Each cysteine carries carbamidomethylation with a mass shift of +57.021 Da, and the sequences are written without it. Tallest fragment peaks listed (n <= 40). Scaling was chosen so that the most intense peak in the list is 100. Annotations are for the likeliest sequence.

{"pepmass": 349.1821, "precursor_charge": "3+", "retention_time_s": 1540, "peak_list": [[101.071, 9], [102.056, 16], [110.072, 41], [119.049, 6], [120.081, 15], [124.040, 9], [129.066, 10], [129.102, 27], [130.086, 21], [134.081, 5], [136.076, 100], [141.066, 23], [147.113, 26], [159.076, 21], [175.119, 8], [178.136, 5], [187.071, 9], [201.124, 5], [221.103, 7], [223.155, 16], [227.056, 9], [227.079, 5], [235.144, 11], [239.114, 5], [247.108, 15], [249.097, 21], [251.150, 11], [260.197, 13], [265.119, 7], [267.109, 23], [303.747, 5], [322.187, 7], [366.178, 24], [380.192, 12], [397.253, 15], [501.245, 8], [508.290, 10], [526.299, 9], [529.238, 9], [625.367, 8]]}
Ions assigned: y1 at 147.113; y2 at 260.197; y3 at 397.253; y4 at 526.299; y5 at 625.367; b2 at 129.066; y1-H2O at 129.102; y1-NH3 at 130.086; y4-H2O at 508.290; a2 at 101.071; int(GE-CO) at 159.076; int(GE) at 187.071; int(HI-CO) at 223.155; int(EH-CO) at 239.114; int(EH-H2O) at 249.097; int(HI) at 251.150; int(EH) at 267.109; int(VEH) at 366.178; int(EHI) at 380.192; int(YVEH) at 529.238; immonium E at 102.056; immonium H at 110.072; immonium Y at 136.076
Sequence: AGEYVEHIK (prob. 0.99)
Molecular formula: C47H72N12O15 | Calculated monoisotopic mass: 1044.5240 Da | Precursor error: +0.4 ppm | Intensity explained: 75% | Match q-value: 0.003 | Taxon: Drosophila melanogaster

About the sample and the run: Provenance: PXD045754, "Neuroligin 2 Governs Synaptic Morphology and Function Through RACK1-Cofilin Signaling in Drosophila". The specimen is from Drosophila melanogaster. The study asks how Drosophila Neuroligin 2 (DNlg2) controls F-actin assembly at the neuromuscular junction. Mass spectrometry was used to find DNlg2-interacting proteins. One experiment used GFP-Trap pull-down of EGFP-tagged DNlg2 against a GFP-only control. The other used GST pull-downs of the extracellular and intracellular DNlg2 fragments incubated with adult fly head lysate. The sample: extract: affinity pull-down. The sample was digested using trypsin. Fragment spectra were generated by HCD and measured on Q Exactive.